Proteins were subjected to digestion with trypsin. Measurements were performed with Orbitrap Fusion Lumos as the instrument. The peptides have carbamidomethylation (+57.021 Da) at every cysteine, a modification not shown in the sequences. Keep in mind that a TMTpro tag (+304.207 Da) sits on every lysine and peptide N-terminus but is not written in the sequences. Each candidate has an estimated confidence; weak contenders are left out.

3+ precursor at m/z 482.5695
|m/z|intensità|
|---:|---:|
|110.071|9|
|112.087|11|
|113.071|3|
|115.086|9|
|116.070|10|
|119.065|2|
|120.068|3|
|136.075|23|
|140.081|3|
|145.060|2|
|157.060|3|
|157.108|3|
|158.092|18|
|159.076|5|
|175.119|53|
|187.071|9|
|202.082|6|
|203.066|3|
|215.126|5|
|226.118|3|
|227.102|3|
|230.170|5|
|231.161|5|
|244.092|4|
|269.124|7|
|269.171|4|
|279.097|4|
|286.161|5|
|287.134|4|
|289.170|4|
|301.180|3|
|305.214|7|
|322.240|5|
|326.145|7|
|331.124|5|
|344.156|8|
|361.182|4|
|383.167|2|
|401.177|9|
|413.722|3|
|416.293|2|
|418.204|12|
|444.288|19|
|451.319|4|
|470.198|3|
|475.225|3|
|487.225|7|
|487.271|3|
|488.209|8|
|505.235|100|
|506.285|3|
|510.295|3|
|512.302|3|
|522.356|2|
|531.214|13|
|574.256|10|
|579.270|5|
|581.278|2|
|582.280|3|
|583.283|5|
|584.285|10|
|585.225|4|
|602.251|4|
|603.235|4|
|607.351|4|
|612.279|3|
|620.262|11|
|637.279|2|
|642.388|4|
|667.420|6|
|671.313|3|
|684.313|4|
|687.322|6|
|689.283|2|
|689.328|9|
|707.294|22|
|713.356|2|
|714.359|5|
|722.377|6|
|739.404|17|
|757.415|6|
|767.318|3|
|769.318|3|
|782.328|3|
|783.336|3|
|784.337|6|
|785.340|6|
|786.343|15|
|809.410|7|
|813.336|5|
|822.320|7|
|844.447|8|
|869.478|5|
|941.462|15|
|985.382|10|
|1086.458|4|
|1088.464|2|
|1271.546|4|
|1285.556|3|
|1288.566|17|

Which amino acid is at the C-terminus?
R, that is, arginine.

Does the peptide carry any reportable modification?
Yes, the peptide bears deamidation on N5.

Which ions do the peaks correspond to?
175.12 [y1 +R]; 361.18 [y3 +GE]; 418.20 [y4 +G]; 505.24 [y5 +S]; 620.26 [y6 +N[+0.9840]]; 707.29 [y7 +S]; 822.32 [y8 +D]; 985.38 [y9 +Y]; 231.16 [b1++ +R]; 739.40 [b3 +YD]; 413.72 [b4++ +S]; 941.46 [b5 +N[+0.9840]]; 157.11 [y1-H2O]; 158.09 [y1-NH3]; 287.13 [y2-NH3]; 344.16 [y3-NH3]; 401.18 [y4-NH3]; 487.23 [y5-H2O]; 488.21 [y5-NH3]; 602.25 [y6-H2O]; 603.24 [y6-NH3]; 689.28 [y7-H2O]; 607.35 [b2-NH3]; 722.38 [b3-NH3]; 809.41 [b4-NH3]; 145.06 [int. SG]; 159.08 [int. GE-CO]; 187.07 [int. GE]; 202.08 [int. SGG]; 203.07 [int. DS]; 244.09 [int. GGE]; 279.10 [int. YD]; 331.12 [int. SGGE]; 112.09 [immonium R-NH3]; 136.08 [immonium Y]; 305.21 [whole tag]

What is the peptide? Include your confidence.
RYDSN[+0.9840]SGGER, confident

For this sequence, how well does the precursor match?
Error in ppm: 0.0 (calculated m/z 482.5695).

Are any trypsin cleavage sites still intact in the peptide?
Missed cleavages: 1; C-terminal to R1.